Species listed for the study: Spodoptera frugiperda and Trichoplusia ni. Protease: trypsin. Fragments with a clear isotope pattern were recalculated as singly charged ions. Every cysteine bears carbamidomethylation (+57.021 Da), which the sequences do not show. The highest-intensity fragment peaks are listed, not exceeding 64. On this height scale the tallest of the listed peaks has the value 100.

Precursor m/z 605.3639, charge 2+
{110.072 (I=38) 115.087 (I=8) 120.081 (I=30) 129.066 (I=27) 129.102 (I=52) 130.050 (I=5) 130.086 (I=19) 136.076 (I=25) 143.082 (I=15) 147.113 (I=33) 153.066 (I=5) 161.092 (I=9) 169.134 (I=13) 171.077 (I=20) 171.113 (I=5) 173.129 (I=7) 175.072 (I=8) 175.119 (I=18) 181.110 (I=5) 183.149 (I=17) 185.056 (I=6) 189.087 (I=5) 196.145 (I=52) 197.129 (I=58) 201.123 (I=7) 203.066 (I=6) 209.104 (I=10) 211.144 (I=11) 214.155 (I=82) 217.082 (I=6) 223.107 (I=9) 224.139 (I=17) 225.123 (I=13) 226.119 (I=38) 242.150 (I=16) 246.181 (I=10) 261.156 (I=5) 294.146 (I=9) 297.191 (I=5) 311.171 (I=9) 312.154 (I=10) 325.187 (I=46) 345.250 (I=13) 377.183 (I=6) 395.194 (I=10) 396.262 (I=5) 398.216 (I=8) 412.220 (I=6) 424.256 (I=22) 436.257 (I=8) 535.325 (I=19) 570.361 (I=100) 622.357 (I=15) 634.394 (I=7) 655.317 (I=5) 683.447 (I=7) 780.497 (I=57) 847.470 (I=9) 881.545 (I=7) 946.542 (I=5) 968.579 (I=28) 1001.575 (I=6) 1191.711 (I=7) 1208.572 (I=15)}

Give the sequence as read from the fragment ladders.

For precursor m/z 605.3639 and charge 2+: neutral mass 1208.713 Da.

We read the y series from the C-terminus, starting from water plus a proton (19.018):
y1 147.113: +128.095 = K
y2 246.181: +99.068 = V
y3 345.250: +99.069 = V
y5 570.361: +225.111 = a gap (could be P + Q, in either order)
y6 683.447: +113.086 = L/I
y7 780.497: +97.050 = P
y8 881.545: +101.048 = T
y9 968.579: +87.034 = S
From the last y ion to the whole peptide (MH+): 241.14 = a gap (could be L/I + Q, in either order)

What the steps support is {241.14}STPL{225.111}VVK; they leave the rest open. Mass does not tell L from I, so L stands for either.

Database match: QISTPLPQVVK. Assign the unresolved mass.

241.14: QI, 241.143 by calculation
225.111: PQ, 225.111 by calculation
Calculated mass 1208.713 Da; observed 1208.713 Da.

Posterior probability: 99%
What each peak is: 570.361 [y5], 214.155 [a2], 780.497 [y7], 129.102 [y1-H2O], 325.187 [internal-PQV], 147.113 [y1], 968.579 [y9], 424.256 [internal-PQVV], 130.086 [y1-NH3], 535.325 [internal-PLPQV], 224.139 [b2-H2O], 242.150 [b2], 622.357 [b6-H2O], 225.123 [b2-NH3], 345.250 [y3], 246.181 [y2], 312.154 [b3-NH3], 311.171 [b3-H2O], 847.470 [b8-H2O], 436.257 [internal-PLPQ], 881.545 [y8], 683.447 [y6], 634.394 [internal-PLPQVV], 412.220 [b4-H2O], 946.542 [b9-H2O]